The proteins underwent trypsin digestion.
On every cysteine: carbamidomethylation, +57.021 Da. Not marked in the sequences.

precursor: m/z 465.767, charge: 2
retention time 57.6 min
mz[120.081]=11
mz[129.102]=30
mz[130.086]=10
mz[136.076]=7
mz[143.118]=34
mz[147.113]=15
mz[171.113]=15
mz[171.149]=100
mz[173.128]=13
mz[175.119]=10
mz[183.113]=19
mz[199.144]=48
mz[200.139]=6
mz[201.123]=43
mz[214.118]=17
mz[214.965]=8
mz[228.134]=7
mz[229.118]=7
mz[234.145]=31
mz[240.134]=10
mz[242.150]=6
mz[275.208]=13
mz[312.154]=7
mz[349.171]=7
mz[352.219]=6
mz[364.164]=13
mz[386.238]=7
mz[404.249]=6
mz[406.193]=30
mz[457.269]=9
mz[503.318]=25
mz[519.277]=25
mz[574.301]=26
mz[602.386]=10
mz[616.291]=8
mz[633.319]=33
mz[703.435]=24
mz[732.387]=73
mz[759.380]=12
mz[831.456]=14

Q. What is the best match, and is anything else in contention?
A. VVVNIGDSK
Conf.: high, 99%

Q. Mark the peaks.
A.
y1: 147.11
y2: 234.15
y3: 349.17
y4: 406.19
y5: 519.28
y6: 633.32
y7: 732.39
y8: 831.46
b2: 199.14
y1-H2O: 129.10
y1-NH3: 130.09
y6-NH3: 616.29
a2: 171.15
int. NI-CO: 200.14
int. VN: 214.12
int. NI: 228.13
Likely co-fragmented peptide: GIANPIGCK, 2+, precursor 465.25. Ions: b2 171.11, b3 242.15, y3 364.16, y5 574.30, y7 759.38